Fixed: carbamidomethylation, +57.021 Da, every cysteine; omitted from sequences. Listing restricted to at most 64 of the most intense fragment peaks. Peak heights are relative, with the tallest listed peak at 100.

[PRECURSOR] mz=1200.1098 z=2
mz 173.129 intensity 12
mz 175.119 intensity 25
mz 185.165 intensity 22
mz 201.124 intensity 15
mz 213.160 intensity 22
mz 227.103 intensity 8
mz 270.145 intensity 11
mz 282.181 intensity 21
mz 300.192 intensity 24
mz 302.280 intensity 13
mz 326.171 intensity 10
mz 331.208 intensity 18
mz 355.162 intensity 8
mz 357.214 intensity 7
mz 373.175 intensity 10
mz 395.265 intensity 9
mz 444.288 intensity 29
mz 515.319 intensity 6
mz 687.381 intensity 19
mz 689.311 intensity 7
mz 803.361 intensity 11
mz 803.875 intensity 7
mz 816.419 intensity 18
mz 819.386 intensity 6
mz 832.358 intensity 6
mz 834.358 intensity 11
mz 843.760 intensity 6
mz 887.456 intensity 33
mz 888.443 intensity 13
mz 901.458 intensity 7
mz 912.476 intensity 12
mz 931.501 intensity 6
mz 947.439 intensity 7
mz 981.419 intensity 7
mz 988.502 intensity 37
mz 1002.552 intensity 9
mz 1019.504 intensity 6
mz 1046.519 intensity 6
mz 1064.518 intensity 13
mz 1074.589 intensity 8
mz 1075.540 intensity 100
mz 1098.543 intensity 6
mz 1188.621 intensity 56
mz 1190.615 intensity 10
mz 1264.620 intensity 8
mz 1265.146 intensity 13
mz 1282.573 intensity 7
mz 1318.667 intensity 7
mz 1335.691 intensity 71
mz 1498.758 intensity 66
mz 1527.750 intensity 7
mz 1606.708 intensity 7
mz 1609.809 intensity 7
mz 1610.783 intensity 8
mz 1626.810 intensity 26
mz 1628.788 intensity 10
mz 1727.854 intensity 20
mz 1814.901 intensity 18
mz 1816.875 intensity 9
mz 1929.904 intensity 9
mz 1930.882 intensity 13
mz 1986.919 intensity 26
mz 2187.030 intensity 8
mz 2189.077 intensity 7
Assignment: VISLGDSTQYFLSTAENELGVR [very high]
Modified residues: none; Chemical formula: C105H167N27O37; Calculated monoisotopic mass: 2398.2016 Da; Precursor mass error: +1.4 ppm; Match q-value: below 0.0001; From protein: S1 motif domain-containing protein (Esi_0141_0007, D8LF37); Location: 134-155; Order not fixed by the main ion series: V1-I2, N17-E18, G20-V21
Matched peaks: IS-CO internal 173.129; y1 175.119; a2 185.165; IS internal 201.124; b2 213.160; b3-H2O 282.181; b3 300.192; y3 331.208; b4-H2O 395.265; y4 444.288; y6 687.381; y7 816.419; y8 887.456; b9 901.458; y9 988.502; b10-H2O 1046.519; b10 1064.518; y10 1075.540; y11 1188.621; y12-NH3 1318.667; y12 1335.691; y13 1498.758; y14-NH3 1609.809; y14 1626.810; y15 1727.854; y16 1814.901; y17 1929.904; y18 1986.919; y20 2187.030

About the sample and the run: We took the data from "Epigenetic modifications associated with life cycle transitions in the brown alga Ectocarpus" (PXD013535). Source organism: Ectocarpus siliculosus. Histones acid-extracted from isolated nuclei, TCA-precipitated, separated on 14% SDS-PAGE; bands excised and digested with trypsin/LysC (or chymotrypsin, ArgC, elastase); nanoLC-MS/MS on Q Exactive HF-X or TripleTOF 6600, Mascot search. Sample conditions: strain: Ec32; material: histones from isolated nuclei; extract: acid-extracted histones, SDS-PAGE gel band, protease digest. The proteins were cleaved with trypsin. The instrument was Q Exactive HF-X, and the fragmentation method was HCD.